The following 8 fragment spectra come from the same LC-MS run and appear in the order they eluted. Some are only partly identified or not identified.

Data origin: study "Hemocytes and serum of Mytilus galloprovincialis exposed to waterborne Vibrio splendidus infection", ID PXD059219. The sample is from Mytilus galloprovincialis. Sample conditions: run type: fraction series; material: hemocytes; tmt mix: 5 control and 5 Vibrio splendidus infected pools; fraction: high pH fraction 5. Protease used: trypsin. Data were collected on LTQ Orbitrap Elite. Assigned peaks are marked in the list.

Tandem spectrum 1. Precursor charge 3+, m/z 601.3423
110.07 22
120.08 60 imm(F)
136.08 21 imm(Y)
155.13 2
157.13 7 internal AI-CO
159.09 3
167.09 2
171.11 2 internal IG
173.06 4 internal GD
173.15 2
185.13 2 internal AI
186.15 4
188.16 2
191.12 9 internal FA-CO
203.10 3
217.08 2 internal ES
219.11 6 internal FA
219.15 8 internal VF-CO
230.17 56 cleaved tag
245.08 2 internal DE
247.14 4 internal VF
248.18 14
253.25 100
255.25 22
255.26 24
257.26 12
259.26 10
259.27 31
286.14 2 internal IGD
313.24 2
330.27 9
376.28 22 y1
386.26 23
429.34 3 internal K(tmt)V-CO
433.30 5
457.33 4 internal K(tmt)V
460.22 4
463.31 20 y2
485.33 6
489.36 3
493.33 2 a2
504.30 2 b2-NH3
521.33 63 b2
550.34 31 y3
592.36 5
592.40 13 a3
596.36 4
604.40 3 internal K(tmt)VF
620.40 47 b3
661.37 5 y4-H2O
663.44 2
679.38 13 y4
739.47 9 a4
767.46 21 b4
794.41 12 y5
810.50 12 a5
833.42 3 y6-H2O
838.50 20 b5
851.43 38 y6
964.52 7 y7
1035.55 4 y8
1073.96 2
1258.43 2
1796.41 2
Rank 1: YK(tmt)VFAIGDESSK(tmt)
P(correct): 0.99

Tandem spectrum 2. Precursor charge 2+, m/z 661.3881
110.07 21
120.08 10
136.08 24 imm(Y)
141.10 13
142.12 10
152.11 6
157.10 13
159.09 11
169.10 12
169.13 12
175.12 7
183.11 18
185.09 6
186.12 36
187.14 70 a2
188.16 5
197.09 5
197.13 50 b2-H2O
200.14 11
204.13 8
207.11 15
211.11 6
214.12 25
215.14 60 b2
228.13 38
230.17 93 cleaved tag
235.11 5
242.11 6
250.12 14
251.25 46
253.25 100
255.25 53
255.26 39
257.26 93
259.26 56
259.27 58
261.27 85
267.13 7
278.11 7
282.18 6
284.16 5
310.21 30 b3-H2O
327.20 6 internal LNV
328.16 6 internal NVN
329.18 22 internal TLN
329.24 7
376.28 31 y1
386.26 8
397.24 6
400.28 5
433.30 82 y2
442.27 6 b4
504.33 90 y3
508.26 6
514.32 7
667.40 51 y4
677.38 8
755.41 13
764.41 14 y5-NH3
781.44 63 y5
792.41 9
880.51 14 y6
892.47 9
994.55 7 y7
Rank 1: LTLNVNYAGK(tmt)
P(correct): 0.99

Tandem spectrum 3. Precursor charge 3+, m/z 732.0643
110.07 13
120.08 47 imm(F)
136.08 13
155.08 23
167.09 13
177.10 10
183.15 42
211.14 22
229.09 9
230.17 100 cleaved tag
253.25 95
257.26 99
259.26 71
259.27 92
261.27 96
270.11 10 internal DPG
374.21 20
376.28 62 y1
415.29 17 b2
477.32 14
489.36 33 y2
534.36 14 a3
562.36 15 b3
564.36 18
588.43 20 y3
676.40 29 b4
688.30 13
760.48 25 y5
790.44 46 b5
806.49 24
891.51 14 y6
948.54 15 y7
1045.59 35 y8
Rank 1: K(tmt)GFNNMIDPGMGDVIK(tmt)
P(correct): 0.95

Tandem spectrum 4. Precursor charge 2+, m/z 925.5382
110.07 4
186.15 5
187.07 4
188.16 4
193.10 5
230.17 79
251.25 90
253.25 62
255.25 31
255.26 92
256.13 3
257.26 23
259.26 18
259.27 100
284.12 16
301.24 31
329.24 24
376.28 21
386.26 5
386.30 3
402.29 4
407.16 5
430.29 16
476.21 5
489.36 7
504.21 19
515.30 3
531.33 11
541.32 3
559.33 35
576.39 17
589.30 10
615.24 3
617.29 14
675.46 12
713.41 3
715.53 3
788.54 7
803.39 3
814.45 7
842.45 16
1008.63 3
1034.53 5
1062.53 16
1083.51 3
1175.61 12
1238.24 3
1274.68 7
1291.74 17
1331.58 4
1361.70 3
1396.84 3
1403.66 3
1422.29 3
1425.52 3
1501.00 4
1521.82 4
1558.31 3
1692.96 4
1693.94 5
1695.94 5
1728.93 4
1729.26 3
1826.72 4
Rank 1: none found

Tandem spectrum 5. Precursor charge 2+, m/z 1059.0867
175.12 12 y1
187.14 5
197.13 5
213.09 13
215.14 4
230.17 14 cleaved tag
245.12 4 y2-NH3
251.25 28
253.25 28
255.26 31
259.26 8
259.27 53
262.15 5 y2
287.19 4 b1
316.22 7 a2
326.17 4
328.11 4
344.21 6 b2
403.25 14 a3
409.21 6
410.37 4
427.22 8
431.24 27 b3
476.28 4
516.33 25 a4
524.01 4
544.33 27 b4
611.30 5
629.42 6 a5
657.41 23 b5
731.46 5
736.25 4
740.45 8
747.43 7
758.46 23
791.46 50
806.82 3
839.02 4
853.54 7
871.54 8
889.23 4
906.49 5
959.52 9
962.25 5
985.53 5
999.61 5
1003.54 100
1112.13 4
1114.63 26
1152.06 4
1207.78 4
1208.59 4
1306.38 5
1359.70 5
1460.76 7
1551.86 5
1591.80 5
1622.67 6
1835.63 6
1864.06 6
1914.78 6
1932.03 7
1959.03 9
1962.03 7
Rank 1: (tmt)-GGSIIHTQTPANTTVFSR as its M+1 isotope
P(correct): 0.70
Competing matches: (tmt)-GGSIITHQTPANTTVFSR as its M+1 isotope (confidence 0.05)

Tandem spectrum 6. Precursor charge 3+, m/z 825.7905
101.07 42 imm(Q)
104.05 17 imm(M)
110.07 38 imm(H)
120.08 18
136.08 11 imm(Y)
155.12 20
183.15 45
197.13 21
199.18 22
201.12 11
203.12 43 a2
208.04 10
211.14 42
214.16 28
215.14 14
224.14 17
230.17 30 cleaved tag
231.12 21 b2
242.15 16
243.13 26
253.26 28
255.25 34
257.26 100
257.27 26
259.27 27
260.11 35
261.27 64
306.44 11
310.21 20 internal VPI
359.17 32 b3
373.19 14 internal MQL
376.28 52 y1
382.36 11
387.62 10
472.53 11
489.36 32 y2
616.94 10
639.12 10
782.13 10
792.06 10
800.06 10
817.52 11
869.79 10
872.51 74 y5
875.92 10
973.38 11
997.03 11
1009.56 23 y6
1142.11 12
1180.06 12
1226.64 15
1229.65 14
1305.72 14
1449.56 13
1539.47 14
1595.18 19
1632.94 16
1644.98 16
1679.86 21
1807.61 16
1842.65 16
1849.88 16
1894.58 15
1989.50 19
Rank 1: VMQLLEVPIVQSEHGYYIK(tmt)
P(correct): 0.80

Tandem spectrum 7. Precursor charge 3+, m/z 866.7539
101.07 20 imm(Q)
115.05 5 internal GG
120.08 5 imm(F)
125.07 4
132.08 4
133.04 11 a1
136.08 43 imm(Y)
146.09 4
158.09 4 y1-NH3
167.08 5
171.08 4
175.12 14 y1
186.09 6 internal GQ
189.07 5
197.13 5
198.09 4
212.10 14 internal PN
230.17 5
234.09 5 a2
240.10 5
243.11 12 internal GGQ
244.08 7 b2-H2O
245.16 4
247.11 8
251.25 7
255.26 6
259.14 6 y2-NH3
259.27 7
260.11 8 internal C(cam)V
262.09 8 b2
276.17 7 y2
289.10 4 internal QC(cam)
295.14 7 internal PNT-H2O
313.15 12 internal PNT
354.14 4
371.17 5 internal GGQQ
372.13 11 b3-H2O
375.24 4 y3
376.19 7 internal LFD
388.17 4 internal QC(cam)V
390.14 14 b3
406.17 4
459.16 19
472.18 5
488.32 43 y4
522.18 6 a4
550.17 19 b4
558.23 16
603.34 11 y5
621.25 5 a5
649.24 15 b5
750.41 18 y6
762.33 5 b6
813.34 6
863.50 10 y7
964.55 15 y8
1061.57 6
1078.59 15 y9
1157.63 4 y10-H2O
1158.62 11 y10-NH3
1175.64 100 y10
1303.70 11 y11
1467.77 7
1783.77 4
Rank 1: C(cam)TQC(cam)VIGGQQYQPNTLFDLVTR
P(correct): 0.99

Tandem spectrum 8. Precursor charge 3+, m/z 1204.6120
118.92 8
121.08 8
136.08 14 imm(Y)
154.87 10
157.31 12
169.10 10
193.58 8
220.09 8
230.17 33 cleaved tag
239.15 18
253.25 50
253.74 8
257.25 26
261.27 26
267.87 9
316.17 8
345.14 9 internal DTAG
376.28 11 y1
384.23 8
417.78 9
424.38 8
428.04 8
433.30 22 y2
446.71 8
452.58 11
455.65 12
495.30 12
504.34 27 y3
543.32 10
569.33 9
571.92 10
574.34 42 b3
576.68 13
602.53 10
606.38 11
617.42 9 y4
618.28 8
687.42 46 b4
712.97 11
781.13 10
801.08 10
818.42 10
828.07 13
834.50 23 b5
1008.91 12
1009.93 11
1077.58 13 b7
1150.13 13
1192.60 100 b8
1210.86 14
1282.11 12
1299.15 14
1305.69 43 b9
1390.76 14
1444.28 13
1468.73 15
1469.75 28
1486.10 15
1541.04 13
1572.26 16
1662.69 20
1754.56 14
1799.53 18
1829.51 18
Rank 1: K(tmt)SELFQDDLYPDTAGDTPAVTADEWLAGK(tmt)
P(correct): 0.90